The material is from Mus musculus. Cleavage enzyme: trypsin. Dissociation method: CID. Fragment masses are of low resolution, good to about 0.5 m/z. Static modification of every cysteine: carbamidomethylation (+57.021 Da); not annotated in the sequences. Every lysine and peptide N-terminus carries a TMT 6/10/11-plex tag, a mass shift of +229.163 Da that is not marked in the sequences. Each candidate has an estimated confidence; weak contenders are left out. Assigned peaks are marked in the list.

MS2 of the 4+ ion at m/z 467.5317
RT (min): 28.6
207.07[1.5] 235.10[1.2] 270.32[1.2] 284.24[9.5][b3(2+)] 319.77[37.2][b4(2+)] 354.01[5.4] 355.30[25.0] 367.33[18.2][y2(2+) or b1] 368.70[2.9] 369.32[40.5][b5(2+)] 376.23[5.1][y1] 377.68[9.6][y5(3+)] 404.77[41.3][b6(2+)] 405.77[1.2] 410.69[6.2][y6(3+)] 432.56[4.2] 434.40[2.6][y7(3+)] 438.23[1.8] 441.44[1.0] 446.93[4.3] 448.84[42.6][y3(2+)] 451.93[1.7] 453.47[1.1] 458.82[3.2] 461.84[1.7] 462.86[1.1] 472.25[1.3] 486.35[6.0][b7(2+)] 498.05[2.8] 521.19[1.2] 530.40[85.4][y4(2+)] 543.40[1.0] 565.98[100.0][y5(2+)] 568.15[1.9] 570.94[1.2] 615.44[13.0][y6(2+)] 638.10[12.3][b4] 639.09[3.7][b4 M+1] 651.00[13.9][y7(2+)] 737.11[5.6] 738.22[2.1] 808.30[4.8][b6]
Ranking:
- HAEAVAYYKK - 0.99
Mods: only the fixed ones
Mass error: +0.3 ppm
Matched intensity: 86%
Bonds covered: 6 of 9
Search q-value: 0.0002
Taxon: Mus musculus
Observed mass: 1866.098 Da